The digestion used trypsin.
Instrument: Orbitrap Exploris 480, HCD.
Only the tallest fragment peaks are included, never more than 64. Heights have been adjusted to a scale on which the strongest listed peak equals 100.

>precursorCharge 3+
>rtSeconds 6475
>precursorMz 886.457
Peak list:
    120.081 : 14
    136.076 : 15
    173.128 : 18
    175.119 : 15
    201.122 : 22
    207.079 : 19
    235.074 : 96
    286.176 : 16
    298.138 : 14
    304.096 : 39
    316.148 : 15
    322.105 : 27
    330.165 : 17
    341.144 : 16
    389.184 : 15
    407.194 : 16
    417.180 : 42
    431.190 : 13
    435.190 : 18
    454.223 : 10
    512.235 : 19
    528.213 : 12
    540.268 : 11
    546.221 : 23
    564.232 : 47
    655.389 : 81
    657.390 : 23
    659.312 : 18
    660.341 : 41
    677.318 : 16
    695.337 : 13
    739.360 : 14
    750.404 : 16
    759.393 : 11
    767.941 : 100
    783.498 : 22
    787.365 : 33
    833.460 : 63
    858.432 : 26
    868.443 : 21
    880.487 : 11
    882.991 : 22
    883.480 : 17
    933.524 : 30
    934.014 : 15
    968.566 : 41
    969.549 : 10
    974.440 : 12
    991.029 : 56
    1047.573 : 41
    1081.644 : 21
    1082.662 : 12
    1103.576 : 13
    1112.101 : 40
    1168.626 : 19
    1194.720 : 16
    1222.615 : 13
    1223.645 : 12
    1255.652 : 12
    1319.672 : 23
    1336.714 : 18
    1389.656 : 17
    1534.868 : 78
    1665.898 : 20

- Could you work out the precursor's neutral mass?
  In daltons, 2656.349, from (m/z − 1.00728) × 3.

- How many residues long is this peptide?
  25 amino acid residues.

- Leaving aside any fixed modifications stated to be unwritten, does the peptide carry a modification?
  Yes. What should be reported: oxidation on M1.

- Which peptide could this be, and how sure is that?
  M[Oxidation]SSIEIDTVMPQDLINAKPAAAAVR
ID confidence: firm, 99%

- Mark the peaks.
  767.941 [y15^2], 235.074 [b2], 655.389 [y7], 1534.868 [y15], 833.460 [y16^2], 991.029 [y19^2], 564.232 [b5], 417.180 [b4-H2O], 1047.573 [y20^2], 968.566 [y10], 1112.101 [y21^2], 304.096 [b3-H2O], 933.524 [y18^2], 322.105 [b3], 546.221 [b5-H2O], 882.991 [y17^2], 201.122 [internal SI], 1081.644 [y11], 1665.898 [y16], 207.079 [a2], 1168.626 [y22^2], 173.128 [internal SI-CO], 435.190 [b4], 659.312 [b6-H2O], 330.165 [internal SIE], 407.194 [a4], 341.144 [internal PQD], 1194.720 [y12], 677.318 [b6], 316.148 [internal DTV], 175.119 [y1], 298.138 [internal DTV-H2O], 1103.576 [y21-NH3^2], 974.440 [b9-H2O], 1255.652 [y24^2]

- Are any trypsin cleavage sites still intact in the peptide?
  No missed sites.